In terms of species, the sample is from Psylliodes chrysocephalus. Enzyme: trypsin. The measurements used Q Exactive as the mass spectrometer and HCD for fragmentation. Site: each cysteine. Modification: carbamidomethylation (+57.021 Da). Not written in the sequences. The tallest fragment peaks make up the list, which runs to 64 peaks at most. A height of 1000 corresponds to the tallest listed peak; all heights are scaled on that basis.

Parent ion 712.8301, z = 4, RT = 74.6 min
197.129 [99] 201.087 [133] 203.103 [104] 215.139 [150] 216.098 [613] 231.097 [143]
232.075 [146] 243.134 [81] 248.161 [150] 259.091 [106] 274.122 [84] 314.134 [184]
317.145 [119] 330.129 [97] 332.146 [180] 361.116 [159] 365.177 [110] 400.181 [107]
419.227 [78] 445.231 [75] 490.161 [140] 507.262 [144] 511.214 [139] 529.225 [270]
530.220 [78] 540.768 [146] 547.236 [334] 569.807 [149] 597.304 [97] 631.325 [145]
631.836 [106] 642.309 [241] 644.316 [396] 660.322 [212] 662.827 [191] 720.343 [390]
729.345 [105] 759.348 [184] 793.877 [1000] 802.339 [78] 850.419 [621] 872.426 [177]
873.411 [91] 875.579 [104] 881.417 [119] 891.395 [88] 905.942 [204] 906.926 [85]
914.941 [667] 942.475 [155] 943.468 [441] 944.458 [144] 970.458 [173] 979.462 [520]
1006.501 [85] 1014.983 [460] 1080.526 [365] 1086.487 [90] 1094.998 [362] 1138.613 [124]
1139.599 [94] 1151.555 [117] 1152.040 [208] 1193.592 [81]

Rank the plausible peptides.
SQTTEICAEELFDMLHAIDHCVTK, confident, 99%

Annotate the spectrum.
internal-AE 201.087, internal-TT 203.103, internal-EI-CO 215.139, b2 216.098, internal-TE 231.097, internal-CA 232.075, internal-EI 243.134, y2 248.161, internal-EE 259.091, internal-IC 274.122, internal-TTE-H2O 314.134, b3 317.145, internal-AEE 330.129, internal-TTE 332.146, internal-CAE 361.116, b4-H2O 400.181, internal-TTEI 445.231, internal-CAEE 490.161, y4 507.262, b5-H2O 529.225, y9(2+) 540.768, b5 547.236, y10(2+) 597.304, b6-H2O 642.309, y5 644.316, b6 660.322, y11(2+) 662.827, y12(2+) 720.343, y6 759.348, y13(2+) 793.877, b7-H2O 802.339, y14(2+) 850.419, y7 872.426, b8 891.395, y15-H2O(2+) 905.942, y15(2+) 914.941, y8 943.468, y16-H2O(2+) 970.458, y16(2+) 979.462, y17(2+) 1014.983, y9 1080.526, y18-NH3(2+) 1086.487, y18(2+) 1094.998, y19(2+) 1151.555

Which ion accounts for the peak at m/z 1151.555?
m/z 1151.555, ion y19(2+), the last 19 residues (ICAEELFDMLHAIDHCVTK), charge 2+.

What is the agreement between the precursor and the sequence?
Compared with the calculated m/z (712.8292), the error amounts to +1.2 ppm.

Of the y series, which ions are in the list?
y2, y4, y5, y6, y7, y8, y9, y10, y11, y12, y13, y14, y15, y16, y17, y18 and y19.